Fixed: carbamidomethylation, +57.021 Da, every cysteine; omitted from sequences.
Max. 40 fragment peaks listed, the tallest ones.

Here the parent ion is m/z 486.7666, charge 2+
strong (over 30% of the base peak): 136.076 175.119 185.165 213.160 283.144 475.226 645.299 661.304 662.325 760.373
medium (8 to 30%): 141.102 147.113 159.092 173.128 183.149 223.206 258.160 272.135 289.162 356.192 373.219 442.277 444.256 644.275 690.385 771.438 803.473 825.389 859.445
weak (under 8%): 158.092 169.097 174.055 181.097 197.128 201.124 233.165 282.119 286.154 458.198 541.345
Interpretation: LVVWGENR 99%
Theoretical neutral mass: 971.5189 Da | Error: -0.2 ppm | Share of listed intensity explained: 54% | From protein: Methylcrotonoyl-CoA carboxylase subunit alpha (KK1_043989, A0A151QXF8) | Protein positions: 422-429 | Organism: Cajanus cajan | Observed mass: 971.519 Da | Order not shown by the fragments: G5-E6
Peak assignments: [(158.09, "y1-NH3"), (159.09, "W immonium"), (175.12, "y1"), (185.17, "a2"), (213.16, "b2"), (258.16, "VW-CO internal"), (272.14, "y2-NH3"), (286.15, "VW internal"), (289.16, "y2"), (458.20, "y4-NH3"), (475.23, "y4"), (644.28, "y5-NH3"), (661.30, "y5"), (760.37, "y6"), (859.45, "y7")]

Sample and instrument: The biological source of the sample is Cajanus cajan. Conditions of this sample: material: leaf. The digesting enzyme was trypsin. The measurements were made on Q Exactive HF.